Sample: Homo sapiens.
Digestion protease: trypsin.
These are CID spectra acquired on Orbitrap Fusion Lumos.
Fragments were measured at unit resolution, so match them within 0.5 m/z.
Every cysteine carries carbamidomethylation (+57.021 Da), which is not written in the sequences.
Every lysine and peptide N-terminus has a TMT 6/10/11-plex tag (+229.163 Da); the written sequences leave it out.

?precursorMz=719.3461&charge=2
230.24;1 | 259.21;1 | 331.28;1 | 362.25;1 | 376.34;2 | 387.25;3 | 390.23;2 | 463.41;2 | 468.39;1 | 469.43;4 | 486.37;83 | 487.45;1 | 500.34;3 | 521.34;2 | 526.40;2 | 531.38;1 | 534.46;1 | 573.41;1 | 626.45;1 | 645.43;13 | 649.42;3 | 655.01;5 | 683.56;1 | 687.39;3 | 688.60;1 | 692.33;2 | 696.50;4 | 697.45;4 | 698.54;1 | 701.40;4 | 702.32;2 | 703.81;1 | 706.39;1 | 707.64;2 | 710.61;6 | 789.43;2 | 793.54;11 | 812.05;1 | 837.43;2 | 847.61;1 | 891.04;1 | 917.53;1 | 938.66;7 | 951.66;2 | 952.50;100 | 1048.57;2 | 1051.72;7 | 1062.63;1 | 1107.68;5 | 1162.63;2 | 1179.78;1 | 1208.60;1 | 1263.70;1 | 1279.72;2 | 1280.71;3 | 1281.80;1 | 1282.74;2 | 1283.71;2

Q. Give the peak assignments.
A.
| m/z | ion |
|---|---|
| 390.23 | b1 |
| 469.43 | y4-NH3 |
| 486.37 | y4 |
| 487.45 | y4 isotope |
| 649.42 | b3 |
| 710.61 | precursor-H2O²⁺ |
| 837.43 | b5 |
| 952.50 | b6 |

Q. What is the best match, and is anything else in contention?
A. CMQGMDPITR (confident)

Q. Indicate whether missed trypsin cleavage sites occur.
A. None present.

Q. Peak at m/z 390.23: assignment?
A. For m/z 390.23, the assignment is b1: the first residue (C), charge 1+.